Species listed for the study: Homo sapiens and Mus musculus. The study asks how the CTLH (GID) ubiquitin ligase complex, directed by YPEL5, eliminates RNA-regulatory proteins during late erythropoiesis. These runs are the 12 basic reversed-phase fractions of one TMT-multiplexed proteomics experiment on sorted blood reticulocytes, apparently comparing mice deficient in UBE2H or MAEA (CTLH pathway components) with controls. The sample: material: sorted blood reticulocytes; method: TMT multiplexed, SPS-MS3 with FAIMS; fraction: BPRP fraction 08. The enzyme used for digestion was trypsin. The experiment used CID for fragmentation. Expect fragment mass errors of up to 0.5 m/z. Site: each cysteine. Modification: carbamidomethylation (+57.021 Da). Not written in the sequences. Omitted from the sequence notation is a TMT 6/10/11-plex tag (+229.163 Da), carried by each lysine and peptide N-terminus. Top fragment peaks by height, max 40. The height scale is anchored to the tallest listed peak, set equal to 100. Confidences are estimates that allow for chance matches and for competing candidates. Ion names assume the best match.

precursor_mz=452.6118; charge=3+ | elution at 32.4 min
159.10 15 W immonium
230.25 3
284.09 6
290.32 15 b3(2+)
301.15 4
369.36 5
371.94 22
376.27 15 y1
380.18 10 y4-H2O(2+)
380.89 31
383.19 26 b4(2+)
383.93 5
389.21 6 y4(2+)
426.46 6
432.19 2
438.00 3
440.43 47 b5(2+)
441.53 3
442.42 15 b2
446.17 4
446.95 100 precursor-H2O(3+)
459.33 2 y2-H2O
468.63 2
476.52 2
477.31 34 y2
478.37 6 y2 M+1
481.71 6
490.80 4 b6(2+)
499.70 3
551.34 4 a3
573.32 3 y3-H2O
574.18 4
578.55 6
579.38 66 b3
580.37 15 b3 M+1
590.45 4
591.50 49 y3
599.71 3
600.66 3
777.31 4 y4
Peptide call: LVHWNTK, very high, 99%
Modified residues: only the fixed ones
Elemental formula: C58[13C]8H104N14[15N]2O14
Precursor mass error: +0.6 ppm
Share of listed intensity explained: 78%
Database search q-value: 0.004
Termini: one end was not made by the enzyme
Stretches of unproven order: L1-V2